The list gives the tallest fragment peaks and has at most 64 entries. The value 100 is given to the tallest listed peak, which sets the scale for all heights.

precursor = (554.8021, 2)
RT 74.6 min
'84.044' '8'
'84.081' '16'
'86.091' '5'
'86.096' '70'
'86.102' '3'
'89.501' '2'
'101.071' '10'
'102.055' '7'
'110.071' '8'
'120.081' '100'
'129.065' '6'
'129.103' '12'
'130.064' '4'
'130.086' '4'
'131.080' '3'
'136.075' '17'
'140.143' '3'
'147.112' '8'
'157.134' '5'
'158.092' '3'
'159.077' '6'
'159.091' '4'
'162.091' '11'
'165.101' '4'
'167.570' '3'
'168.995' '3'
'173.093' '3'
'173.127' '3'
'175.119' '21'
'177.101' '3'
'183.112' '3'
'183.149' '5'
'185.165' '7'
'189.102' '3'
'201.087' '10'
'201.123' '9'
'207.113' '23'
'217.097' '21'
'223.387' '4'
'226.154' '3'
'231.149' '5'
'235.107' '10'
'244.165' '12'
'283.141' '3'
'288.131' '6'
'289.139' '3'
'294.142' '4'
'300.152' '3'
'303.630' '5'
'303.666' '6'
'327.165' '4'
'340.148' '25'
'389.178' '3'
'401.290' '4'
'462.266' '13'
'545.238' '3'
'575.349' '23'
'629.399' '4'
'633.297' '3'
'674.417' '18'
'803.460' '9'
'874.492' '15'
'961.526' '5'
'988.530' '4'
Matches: {"FSAEVLSSLR": "secure"}
Chemical formula: C49H81N13O16; Share of listed intensity explained: 62%; Bond coverage: 7 of 9; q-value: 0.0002; Protein's organism: Homo sapiens; Residues the ladder does not order: S7-L9
Fragment annotation: imm E-H2O (84.044); imm L/I (86.096); imm E (102.055); imm F (120.081); SA-CO internal (131.080); y1-NH3 (158.092); SA internal (159.077); AE-CO internal (173.093); LS-CO internal (173.127); y1 (175.119); LS-H2O internal (183.112); AE internal (201.087); LS internal (201.123); a2 (207.113); b2-H2O (217.097); b2 (235.107); b3-H2O (288.131); AEV internal (300.152); y4 (462.266); y5 (575.349); y6 (674.417); y7 (803.460); y8 (874.492); y9 (961.526)

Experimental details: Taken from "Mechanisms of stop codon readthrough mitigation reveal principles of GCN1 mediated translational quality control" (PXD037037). Species listed for the study: Caenorhabditis elegans and Homo sapiens. Proteolytic enzyme: trypsin. How were the spectra acquired? On Q Exactive HF, using HCD.